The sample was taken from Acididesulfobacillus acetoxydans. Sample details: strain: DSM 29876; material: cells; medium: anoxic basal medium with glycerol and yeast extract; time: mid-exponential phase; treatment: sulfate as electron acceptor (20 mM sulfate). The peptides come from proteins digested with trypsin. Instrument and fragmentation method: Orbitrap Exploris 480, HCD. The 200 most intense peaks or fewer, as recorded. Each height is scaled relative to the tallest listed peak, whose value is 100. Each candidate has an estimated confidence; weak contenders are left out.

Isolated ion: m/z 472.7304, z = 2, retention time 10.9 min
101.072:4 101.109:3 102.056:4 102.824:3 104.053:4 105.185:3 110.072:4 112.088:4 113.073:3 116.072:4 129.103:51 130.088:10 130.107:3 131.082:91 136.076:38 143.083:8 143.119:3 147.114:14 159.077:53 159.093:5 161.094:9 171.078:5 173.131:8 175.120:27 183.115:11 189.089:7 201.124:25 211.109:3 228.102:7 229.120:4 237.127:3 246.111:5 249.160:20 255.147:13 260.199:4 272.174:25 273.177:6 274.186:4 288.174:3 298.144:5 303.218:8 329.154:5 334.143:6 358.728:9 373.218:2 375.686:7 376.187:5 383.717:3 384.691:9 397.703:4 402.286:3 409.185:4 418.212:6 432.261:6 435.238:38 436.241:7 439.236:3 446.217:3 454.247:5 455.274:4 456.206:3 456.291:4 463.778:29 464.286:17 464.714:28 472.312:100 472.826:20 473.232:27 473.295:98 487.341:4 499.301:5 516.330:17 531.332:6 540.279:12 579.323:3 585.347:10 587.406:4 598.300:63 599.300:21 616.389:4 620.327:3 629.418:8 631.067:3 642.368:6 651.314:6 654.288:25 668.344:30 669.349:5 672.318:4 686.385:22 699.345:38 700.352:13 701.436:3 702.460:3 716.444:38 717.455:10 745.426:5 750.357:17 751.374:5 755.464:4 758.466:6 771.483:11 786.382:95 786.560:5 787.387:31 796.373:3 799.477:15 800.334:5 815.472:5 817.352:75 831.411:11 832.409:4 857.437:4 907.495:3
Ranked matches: {"SASTYYPR": "99%"}
Mods: none; Precursor error: +6.7 ppm; Bond coverage: 6 of 7; Protein match: UvrABC system protein A (uvrA, A0A8S0Y1N1); Species: Acididesulfobacillus acetoxydans; Neutral mass: 943.446 Da
Ion assignments:
y6+	786.382
a2+	131.082
y4+	598.300
b2+	159.077
y5+	699.345
y3+	435.238
Imm-Y	136.076
y6+ isotope	787.387
y1+	175.120
y2+	272.174
y4+ isotope	599.300
y2-NH3+	255.147
y5+ isotope	700.352
y6-H2O++	384.691
y3+ isotope	436.241
b3-H2O+	228.102
y2+ isotope	273.177
y3-NH3+	418.212
b3+	246.111
Imm-R-NH3	112.088